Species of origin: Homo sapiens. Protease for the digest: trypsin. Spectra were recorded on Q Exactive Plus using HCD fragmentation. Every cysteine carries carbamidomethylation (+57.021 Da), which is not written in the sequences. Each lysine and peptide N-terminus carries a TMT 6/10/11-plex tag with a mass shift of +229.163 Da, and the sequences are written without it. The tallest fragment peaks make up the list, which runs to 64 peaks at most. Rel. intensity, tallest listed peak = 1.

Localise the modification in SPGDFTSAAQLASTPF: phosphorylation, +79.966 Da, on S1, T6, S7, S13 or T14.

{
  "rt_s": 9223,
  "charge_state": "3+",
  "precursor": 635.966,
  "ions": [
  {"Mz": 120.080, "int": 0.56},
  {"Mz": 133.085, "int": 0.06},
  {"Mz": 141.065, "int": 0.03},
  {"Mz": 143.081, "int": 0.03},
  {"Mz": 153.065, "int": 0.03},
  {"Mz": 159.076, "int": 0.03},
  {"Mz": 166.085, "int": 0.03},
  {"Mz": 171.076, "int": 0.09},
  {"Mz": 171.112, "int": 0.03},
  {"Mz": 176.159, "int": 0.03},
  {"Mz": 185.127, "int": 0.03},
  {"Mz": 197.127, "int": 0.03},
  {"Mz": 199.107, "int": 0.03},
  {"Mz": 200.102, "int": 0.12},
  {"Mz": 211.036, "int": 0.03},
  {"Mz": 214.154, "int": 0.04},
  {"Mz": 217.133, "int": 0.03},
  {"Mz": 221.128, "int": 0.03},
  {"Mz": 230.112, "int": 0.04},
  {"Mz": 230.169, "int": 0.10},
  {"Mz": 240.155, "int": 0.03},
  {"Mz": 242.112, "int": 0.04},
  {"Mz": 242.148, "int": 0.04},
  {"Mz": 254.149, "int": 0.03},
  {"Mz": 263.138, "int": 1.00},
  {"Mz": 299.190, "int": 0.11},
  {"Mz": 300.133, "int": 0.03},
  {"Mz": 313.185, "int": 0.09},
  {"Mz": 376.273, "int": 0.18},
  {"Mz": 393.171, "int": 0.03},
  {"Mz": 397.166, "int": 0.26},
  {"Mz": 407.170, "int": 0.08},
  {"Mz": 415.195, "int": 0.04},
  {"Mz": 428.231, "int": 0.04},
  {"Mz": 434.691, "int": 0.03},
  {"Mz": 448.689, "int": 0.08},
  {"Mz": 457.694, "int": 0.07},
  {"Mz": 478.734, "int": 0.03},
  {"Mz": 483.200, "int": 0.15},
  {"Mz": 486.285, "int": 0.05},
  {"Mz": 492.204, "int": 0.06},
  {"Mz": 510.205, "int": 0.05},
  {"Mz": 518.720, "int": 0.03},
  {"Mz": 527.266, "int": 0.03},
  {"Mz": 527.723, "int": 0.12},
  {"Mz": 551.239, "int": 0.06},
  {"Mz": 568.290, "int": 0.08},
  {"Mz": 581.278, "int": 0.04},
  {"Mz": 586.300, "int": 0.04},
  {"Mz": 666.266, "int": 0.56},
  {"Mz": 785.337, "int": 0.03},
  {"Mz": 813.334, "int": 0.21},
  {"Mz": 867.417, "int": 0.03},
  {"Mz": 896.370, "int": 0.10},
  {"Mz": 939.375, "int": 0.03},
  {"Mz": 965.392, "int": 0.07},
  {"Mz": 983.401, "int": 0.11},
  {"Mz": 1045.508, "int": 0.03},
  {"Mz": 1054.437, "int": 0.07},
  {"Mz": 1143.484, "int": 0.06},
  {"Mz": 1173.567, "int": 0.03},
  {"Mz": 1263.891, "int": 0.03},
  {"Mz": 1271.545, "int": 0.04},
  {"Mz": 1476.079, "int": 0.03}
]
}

The signal assigned to b1 at 397.166, b4 at 666.266 and b5 at 813.334 is compatible with S1 and not with T6. On the basis of b1 at 397.166, b4 at 666.266 and b5 at 813.334, the site that fits is S1, not S7. S1, not S13, is consistent with b1 at 397.166, b4 at 666.266 and b5 at 813.334. The modification is placed on S1, which gives S[Phospho]PGDFTSAAQLASTPF.

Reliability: confident, 99%
Explained peaks: {"imm. F": 120.080, "internal SA-H2O": 141.065, "internal AA": 143.081, "internal SA": 159.076, "y1": 166.085, "internal TP-CO": 171.112, "internal LA": 185.127, "internal TP": 199.107, "internal AQ": 200.102, "internal QL-CO": 214.154, "internal SAA": 230.112, "intact tag": 230.169, "internal QL": 242.148, "y2": 263.138, "internal AQL": 313.185, "b1": 397.166, "b3": 551.239, "b4-H3PO4": 568.290, "b4": 666.266, "a5": 785.337, "b5": 813.334, "b6-H2O": 896.370, "b7-H2O": 983.401, "b9-H3PO4": 1045.508, "b8-H2O": 1054.437, "b9": 1143.484, "b10-H3PO4": 1173.567, "b10": 1271.545}